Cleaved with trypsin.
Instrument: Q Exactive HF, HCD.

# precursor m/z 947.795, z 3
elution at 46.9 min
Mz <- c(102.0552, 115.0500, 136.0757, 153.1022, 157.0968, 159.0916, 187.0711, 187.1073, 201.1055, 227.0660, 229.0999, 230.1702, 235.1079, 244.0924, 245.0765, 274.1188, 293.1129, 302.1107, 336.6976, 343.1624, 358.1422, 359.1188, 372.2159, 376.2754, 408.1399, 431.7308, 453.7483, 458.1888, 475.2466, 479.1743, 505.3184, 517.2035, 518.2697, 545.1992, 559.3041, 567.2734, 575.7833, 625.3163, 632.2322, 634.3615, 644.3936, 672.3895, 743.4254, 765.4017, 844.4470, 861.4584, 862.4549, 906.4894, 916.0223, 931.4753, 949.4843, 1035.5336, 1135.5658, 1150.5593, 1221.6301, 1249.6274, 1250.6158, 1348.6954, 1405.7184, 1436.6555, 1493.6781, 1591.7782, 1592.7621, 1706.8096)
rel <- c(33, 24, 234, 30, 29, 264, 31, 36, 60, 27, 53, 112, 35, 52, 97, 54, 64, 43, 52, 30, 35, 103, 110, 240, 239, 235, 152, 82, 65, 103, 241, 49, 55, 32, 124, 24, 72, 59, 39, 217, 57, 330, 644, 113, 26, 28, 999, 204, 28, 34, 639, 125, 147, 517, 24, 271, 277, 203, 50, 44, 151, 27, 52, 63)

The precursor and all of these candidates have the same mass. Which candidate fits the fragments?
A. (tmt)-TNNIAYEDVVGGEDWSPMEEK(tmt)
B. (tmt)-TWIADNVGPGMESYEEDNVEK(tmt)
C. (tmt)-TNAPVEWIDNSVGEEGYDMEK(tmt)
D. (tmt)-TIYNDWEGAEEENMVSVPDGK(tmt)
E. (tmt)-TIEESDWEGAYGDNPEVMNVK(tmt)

Answer A: (tmt)-TNNIAYEDVVGGEDWSPMEEK(tmt).

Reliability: near certain
Fragment ions: 102.0552 imm E, 115.0500 GG internal, 136.0757 imm Y, 157.0968 VG internal, 159.0916 imm W, 187.0711 GE internal, 201.1055 PM-CO internal, 227.0660 ED-H2O internal, 229.0999 PM internal, 230.1702 whole tag, 235.1079 AY internal, 244.0924 GGE internal, 245.0765 ED internal, 274.1188 WS internal, 293.1129 YE internal, 343.1624 VGGE internal, 358.1422 PME internal, 359.1188 GGED internal, 376.2754 y1, 408.1399 YED internal, 431.7308 y5++, 475.2466 y6++, 479.1743 AYED internal, 505.3184 y2, 559.3041 b3, 634.3615 y3, 644.3936 a4, 672.3895 b4, 743.4254 b5, 765.4017 y4, 844.4470 y5-H2O, 862.4549 y5, 906.4894 b6, 931.4753 y6-H2O, 949.4843 y6, 1035.5336 b7, 1135.5658 y7, 1150.5593 b8, 1221.6301 a9, 1249.6274 b9, 1348.6954 b10, 1405.7184 b11, 1436.6555 y10, 1493.6781 y11, 1591.7782 b13, 1706.8096 b14